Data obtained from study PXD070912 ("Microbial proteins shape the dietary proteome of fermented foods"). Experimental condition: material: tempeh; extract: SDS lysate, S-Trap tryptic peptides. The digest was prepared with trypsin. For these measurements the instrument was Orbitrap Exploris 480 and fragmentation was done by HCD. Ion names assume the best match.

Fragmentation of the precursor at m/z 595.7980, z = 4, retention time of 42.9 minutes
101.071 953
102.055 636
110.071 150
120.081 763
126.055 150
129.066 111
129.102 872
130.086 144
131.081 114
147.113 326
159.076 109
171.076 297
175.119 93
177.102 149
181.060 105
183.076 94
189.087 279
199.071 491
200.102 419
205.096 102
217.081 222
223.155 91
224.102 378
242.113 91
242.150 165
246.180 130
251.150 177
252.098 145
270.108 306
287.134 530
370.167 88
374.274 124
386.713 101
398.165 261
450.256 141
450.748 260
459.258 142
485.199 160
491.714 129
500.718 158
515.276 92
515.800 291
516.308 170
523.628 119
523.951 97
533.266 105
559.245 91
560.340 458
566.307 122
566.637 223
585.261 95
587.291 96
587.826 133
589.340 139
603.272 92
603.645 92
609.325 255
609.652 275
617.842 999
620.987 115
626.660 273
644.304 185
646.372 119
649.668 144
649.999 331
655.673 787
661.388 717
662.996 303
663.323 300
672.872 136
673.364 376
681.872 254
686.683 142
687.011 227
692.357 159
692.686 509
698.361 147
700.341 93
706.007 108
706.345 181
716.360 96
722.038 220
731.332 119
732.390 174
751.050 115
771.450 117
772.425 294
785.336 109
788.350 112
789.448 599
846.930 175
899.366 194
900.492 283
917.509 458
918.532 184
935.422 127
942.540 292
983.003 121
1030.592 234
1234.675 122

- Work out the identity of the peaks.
  147.113 = y1 | 246.180 = y2 | 374.274 = y3 | 560.340 = y5 | 661.388 = y6 | 789.448 = y7 | 917.509 = y8 | 459.258 = y8(2+) | 1030.592 = y9 | 515.800 = y9(2+) | 589.340 = y10(2+) | 1234.675 = y11 | 617.842 = y11(2+) | 681.872 = y12(2+) | 732.390 = y13(2+) | 846.930 = y15(2+) | 626.660 = y17(3+) | 983.003 = y18(2+) | 655.673 = y18(3+) | 698.361 = y19(3+) | 722.038 = y20(3+) | 751.050 = y21(3+) | 217.081 = b2 | 129.102 = y1-18 | 130.086 = y1-17 | 772.425 = y7-17 | 386.713 = y7-17(2+) | 900.492 = y8-17 | 450.256 = y8-18(2+) | 450.748 = y8-17(2+) | 609.325 = y11-17(2+) | 672.872 = y12-18(2+) | 673.364 = y12-17(2+) | 199.071 = b2-18 | 270.108 = b3-18 | 398.165 = b4-18 | 485.199 = b5-18 | 785.336 = b8-18 | 500.718 = b10-18(2+) | 102.055 = a1 | 189.087 = a2 | 131.081 = int. SA-28 | 159.076 = int. SA | 177.102 = int. GF-28 | 200.102 = int. AQ | 205.096 = int. GF | 242.150 = int. LQ | 287.134 = int. SAQ | 101.071 = immonium Q | 120.081 = immonium F

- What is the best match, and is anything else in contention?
  ESAQSGKDNTQGFLQQTGEKVK
How sure: very high, 99%

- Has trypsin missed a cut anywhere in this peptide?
  The chain stayed uncut after K7 and K20, which makes 2.

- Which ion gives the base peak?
  That's y11(2+) at m/z 617.842, in other words the last 11 residues (GFLQQTGEKVK), charge 2+.